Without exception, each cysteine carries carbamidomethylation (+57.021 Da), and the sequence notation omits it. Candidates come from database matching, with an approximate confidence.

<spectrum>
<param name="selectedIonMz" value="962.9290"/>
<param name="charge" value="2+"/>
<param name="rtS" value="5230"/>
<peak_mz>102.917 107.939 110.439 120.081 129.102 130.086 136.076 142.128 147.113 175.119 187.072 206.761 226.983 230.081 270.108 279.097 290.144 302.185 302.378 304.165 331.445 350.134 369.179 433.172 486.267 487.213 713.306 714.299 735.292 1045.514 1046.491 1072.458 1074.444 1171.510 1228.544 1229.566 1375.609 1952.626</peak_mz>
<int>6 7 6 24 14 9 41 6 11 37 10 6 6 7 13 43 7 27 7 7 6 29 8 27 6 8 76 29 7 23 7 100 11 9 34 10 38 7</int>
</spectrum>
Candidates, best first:
  YDATVFGVPFDGGCTYR - 99%
Formula: C87H121N21O27S | Monoisotopic mass: 1923.8461 Da | Bonds covered: 8 of 16 | Residues whose order the peaks leave open: Y1-D2, T4-V5, P9-D11, G12-Y16
Fragment matches: imm(F) (120.081), imm(Y) (136.076), y1 (175.119), int DA (187.072), b2 (279.097), int VFG (304.165), b3 (350.134), b4-H2O (433.172), y6 (713.306), y9 (1072.458), y10 (1171.510), y11 (1228.544), y12 (1375.609)

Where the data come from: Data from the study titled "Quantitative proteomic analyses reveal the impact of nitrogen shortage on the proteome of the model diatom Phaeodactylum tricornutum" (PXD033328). The sample analysed here came from Phaeodactylum tricornutum. Experimental condition: strain: Pt1 CCMP2561; material: cells; time: 7 days. Protease: trypsin. Peptides were fragmented with HCD and the spectra were recorded on Q Exactive HF.